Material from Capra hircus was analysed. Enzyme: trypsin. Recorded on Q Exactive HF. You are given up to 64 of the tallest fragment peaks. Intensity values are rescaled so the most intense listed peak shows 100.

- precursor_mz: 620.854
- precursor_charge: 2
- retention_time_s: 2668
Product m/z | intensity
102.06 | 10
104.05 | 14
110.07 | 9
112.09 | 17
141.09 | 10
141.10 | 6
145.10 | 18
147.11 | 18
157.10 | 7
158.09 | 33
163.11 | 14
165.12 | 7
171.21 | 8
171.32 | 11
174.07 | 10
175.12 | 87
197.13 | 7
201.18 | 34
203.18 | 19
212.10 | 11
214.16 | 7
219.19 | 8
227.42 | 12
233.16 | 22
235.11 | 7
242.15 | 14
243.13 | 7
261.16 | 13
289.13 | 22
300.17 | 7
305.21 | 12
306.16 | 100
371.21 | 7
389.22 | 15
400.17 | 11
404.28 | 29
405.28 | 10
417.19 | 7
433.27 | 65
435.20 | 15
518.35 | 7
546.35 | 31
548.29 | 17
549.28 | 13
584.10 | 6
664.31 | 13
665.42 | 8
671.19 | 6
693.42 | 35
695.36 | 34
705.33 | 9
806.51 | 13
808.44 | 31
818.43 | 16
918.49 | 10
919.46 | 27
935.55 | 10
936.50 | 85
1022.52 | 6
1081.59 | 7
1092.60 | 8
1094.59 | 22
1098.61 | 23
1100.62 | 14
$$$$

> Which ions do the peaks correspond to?
102.06 [Imm-E], 104.05 [Imm-M], 112.09 [Imm-R-NH3], 158.09 [y1-NH3], 175.12 [y1], 233.16 [internal LF-CO], 243.13 [internal IE], 261.16 [internal LF], 289.13 [y2-NH3], 306.16 [y2], 405.28 [a1], 417.19 [y3-H2O], 433.27 [b1], 435.20 [y3], 518.35 [a2], 546.35 [b2], 548.29 [y4], 665.42 [a3], 693.42 [b3], 695.36 [y5], 806.51 [b4], 808.44 [y6], 935.55 [b5]

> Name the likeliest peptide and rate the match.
{"(itraq8)-QLFIEMR": "firm, 99%"}

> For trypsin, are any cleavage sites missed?
No.